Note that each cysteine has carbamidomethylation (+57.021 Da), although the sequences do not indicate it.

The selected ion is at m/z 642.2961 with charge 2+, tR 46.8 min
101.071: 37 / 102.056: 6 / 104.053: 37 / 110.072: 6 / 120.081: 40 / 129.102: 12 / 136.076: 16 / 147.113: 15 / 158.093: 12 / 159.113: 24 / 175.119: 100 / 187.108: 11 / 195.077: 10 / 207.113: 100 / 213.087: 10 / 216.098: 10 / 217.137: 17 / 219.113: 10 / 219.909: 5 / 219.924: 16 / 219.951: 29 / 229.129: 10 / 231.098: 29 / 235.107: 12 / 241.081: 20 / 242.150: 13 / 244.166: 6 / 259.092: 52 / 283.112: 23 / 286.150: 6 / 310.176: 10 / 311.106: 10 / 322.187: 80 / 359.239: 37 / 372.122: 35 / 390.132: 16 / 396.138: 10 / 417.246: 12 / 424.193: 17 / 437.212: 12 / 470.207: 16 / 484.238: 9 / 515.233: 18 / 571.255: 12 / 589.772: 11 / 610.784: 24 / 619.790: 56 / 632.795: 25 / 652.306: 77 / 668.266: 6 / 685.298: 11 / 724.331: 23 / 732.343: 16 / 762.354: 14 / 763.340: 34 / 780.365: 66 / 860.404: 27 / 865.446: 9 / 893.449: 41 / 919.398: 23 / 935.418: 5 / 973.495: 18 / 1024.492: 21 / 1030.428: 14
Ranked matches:
1. EEMLQSQDFR selected as M+1 (confidence 90%)
2. M(ox)YIQWNEQR (confidence 5%)
More than one sequence is compatible with the scan.
PTMs: none
Formula: C53H83N15O20S
Calculated monoisotopic mass: 1281.5660 Da
Intensity explained: 50%
Cleavages seen: 7 of 9
Precursor neutral mass: 1282.578 Da (M+1 peak)
Order not shown by the fragments: S6-Q7
Fragment matches for the first candidate: 175.119: y1 | 322.187: y2 | 652.306: y5 | 780.365: y6 | 259.092: b2 | 893.449: y7 | 120.081: imm. F | 104.053: imm. M | 101.071: imm. Q | 372.122: b3-H2O | 763.340: y6-NH3 | 231.098: a2 | 1024.492: y8 | 241.081: b2-H2O | 390.132: b3 | 762.354: y6-H2O | 242.150: internal LQ | 158.093: y1-NH3 | 437.212: y3 | 216.098: internal QS | 102.056: a1

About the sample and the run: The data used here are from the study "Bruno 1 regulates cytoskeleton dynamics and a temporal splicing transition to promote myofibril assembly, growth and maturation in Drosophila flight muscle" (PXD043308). The sample was sourced from Drosophila melanogaster. The sample: material: flight muscle. Protease used: trypsin. Peptides were fragmented with HCD and the spectra were recorded on Q Exactive HF.